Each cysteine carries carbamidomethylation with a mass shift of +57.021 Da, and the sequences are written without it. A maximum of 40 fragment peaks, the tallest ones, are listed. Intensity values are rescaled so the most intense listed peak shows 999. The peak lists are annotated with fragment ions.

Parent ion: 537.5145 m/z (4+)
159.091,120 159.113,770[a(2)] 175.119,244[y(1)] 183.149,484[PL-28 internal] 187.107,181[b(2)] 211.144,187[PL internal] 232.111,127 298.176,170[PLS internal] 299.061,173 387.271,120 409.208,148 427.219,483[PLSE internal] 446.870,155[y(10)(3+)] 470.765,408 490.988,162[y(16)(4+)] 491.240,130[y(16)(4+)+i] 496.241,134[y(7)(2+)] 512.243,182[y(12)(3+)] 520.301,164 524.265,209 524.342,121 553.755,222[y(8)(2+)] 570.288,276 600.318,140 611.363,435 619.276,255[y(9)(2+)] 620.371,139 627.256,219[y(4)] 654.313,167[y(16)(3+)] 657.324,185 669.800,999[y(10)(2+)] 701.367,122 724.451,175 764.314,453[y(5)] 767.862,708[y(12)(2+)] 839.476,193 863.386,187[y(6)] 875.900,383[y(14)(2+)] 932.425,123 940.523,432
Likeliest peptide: SVPLSEPVTMDKVHYCER
Reliability: secure
Not ruled out: none found
PTMs: only the fixed ones
Molecular formula: C92H147N25O30S2
Theoretical neutral mass: 2146.0187 Da
Precursor error: +4.7 ppm
Share of listed intensity explained: 64%
Bonds covered: 11 of 17
Source protein: RNA helicase aquarius (AQR, O60306)
Location: 235-252
Stretches of unproven order: S1-V2, P3-L4, S5-E6, P7-V8, Y15-E17

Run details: The sample was taken from Homo sapiens. Digestion was done with trypsin. For these spectra the fragmentation method was HCD.